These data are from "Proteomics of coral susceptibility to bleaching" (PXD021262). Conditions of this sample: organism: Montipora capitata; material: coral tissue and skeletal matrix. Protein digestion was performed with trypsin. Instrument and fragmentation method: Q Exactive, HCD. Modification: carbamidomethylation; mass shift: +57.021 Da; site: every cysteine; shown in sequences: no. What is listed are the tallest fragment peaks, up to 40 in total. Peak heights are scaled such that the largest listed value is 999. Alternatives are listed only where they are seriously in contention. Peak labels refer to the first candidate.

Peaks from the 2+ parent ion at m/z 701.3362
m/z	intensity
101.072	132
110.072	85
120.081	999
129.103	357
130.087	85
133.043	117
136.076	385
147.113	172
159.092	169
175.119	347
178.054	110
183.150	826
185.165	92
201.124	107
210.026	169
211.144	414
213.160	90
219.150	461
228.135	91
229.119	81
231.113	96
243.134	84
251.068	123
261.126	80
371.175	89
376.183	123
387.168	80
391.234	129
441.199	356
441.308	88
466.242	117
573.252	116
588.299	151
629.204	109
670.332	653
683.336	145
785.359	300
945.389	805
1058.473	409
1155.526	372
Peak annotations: y1+ +R = 175.12; y4+ +GAY = 466.24; y6+ +GF = 670.33; y7+ +D = 785.36; y8+ +C = 945.39; y9+ +L = 1058.47; y10+ +P = 1155.53; a2+ = 219.15; int. PL-CO = 183.15; int. PL = 211.14; int. PLC = 371.18; immonium F = 120.08; immonium C(cam) = 133.04; immonium Y = 136.08
Proposed peptide: FVPLCDGFGAYR (prob. 0.99)
Modifications: only the fixed ones
Calculated monoisotopic mass: 1400.6547 Da
Backbone bonds with an ion: 7 of 11
Precursor neutral mass: 1400.658 Da
Order not shown by the fragments: F1-V2, G7-F8, G9-Y11